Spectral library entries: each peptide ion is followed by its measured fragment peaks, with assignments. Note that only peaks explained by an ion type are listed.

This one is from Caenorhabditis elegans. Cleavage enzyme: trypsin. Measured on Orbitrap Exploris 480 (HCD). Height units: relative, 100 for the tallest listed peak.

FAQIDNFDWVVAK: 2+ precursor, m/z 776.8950
120.080 = 73 (Imm-F),
147.113 = 32 (y1+),
191.118 = 56 (a2+),
200.103 = 38 (internal AQ),
218.147 = 43 (y2+),
219.111 = 41 (b2+),
317.217 = 54 (y3+),
347.170 = 100 (b3+),
416.290 = 32 (y4+),
1093.538 = 90 (y9+),
1206.603 = 56 (y10+)
Confidence in the match: almost certain

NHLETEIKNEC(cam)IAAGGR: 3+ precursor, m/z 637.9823
224.114 = 10 (a2+),
235.082 = 36 (b2-NH3+),
252.108 = 100 (b2+),
344.166 = 11 (y7-NH3++),
347.182 = 10 (b3-H2O+),
360.198 = 16 (y4+),
365.190 = 33 (b3+),
431.234 = 51 (y5+),
494.240 = 15 (b4+),
538.270 = 25 (y10++),
544.320 = 25 (y6+),
594.809 = 12 (y11++),
599.967 = 26 (y16+++),
632.298 = 36 (precursor-NH3+++),
704.348 = 44 (y7+),
706.323 = 10 (b6-H2O+),
709.848 = 22 (y13++),
710.351 = 24 (y13++ isotope),
724.321 = 22 (b6+),
765.364 = 10 (y14-H2O++),
765.871 = 11 (y14-NH3++),
774.373 = 42 (y14++),
830.911 = 57 (y15++),
833.391 = 29 (y8+),
837.411 = 21 (b7+),
947.431 = 62 (y9+),
1075.523 = 15 (y10+)
Confidence in the match: almost certain

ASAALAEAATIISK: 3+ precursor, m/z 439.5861
129.102 = 56 (y1-H2O+),
130.086 = 21 (y1-NH3+),
131.081 = 42 (a2+),
147.112 = 80 (y1+),
159.076 = 57 (b2+),
173.093 = 26 (internal AT),
201.087 = 29 (internal AE),
212.102 = 63 (b3-H2O+),
230.113 = 62 (b3+),
234.144 = 99 (y2+),
256.162 = 27 (internal AAL),
273.153 = 23 (a4+),
301.148 = 43 (b4+),
347.227 = 100 (y3+),
386.241 = 27 (a5+),
396.226 = 30 (b5-H2O+),
414.233 = 45 (b5+),
460.311 = 57 (y4+),
561.356 = 72 (y5+),
632.395 = 67 (y6+),
685.428 = 32 (y7-H2O+),
703.430 = 68 (y7+),
832.478 = 29 (y8+),
903.517 = 29 (y9+)
Confidence in the match: almost certain